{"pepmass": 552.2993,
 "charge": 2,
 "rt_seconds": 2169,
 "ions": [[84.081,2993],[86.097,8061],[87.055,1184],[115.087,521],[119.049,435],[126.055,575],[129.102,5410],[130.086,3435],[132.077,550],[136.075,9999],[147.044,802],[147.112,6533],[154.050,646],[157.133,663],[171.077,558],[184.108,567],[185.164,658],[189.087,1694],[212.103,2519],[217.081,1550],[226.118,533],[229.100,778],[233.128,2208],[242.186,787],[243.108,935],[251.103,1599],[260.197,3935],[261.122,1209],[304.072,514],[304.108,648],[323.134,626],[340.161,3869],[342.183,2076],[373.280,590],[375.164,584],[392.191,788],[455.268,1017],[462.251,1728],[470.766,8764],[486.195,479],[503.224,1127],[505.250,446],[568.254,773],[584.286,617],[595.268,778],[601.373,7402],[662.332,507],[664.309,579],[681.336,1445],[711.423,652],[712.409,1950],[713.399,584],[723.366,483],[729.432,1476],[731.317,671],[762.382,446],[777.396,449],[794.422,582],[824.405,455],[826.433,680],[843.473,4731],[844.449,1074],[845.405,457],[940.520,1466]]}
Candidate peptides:
  YPNQPMIIK | 99%
PTMs: none
Chemical formula: C51H82N12O13S
Calculated monoisotopic mass: 1102.5845 Da
Share of listed intensity explained: 81%
Backbone bonds with an ion: 7 of 8
Source protein: Aspartate kinase (SAMN05192540_0026, A0A1H4J1U7)
Residues: 782-790
Order taken from the database: P5-M6
What each peak is:
147.112 y1
260.197 y2
373.280 y3
601.373 y5
729.432 y6
843.473 y7
940.520 y8
470.766 y8 2+
261.122 b2
375.164 b3
503.224 b4
731.317 b6
129.102 y1-H2O
130.086 y1-NH3
242.186 y2-H2O
712.409 y6-NH3
462.251 y8-NH3 2+
486.195 b4-NH3
233.128 a2
184.108 PN-CO internal
212.103 PN internal
226.118 QP internal
229.100 PM internal
243.108 NQ internal
340.161 PNQ internal
342.183 PMI internal
455.268 PMII internal
568.254 PNQPM internal
681.336 PNQPMI internal
84.081 imm K-NH3
86.097 imm L/I
87.055 imm N
136.075 imm Y

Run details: Sample organism: Maribacter sp. MAR_2009_72. Cells pelleted, bead-beating lysis, short SDS-PAGE run, in-gel trypsin digestion, C18 desalting; EASY-nLC 1200 with self-packed C18 column, 85 min gradient, Q Exactive HF data-dependent top 15 acquisition, label-free quantification. Conditions of this sample: strain: MAR_2009_72 (DSM 29384); material: cells; medium: HaHa_100V with 0.3 g/L casamino acids; treatment: galactose; dose: 2 g/L; time: harvest at OD600 0.25. The proteins were cleaved with trypsin. Instrument and fragmentation method: Q Exactive HF, HCD.